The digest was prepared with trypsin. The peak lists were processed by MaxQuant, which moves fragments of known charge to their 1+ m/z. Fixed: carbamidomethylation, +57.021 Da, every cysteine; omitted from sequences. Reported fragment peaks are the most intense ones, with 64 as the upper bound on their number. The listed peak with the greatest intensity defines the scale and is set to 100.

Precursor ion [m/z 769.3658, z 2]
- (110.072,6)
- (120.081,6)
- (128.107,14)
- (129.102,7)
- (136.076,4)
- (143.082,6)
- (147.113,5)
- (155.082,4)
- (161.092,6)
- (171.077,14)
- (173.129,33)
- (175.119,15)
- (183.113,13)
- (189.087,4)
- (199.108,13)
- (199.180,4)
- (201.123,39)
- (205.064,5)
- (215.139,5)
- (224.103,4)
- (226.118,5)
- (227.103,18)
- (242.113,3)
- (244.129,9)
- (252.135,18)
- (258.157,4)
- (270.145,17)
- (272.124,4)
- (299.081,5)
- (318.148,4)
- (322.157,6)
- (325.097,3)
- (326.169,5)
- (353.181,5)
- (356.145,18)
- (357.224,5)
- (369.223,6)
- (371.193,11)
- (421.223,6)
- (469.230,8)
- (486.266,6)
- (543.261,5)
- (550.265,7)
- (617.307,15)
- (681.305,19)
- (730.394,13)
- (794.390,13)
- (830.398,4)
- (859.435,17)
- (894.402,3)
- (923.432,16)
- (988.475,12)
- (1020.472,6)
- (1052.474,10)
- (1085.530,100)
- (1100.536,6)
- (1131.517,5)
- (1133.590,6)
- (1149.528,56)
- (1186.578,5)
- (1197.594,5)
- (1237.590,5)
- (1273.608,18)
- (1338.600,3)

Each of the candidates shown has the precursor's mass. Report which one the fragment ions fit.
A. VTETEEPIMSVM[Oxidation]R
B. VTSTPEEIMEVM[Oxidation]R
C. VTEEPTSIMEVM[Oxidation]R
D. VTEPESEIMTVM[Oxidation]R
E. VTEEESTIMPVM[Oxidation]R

Result: B, VTSTPEEIMEVM[Oxidation]R.

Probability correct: 99%
Peak labels: y9-CH4SO+ = 1085.530, y9+ = 1149.528, b2+ = 201.123, a2+ = 173.129, y5+ = 681.305, y11-CH4SO+ = 1273.608, PEE internal = 356.145, y7-CH4SO+ = 859.435, b3-H2O+ = 270.145, y7+ = 923.432, y5-CH4SO+ = 617.307, y1+ = 175.119, y6+ = 794.390, y6-CH4SO+ = 730.394, b2-H2O+ = 183.113, b9+ = 988.475, b4-H2O+ = 371.193, y8+ = 1052.474, PEEI internal = 469.230, y4+ = 550.265, y3+ = 421.223, y4-CH4SO+ = 486.266, y2+ = 322.157, y9-H2O+ = 1131.517, y10-CH4SO+ = 1186.578, y3-CH4SO+ = 357.224, y2-CH4SO+ = 258.157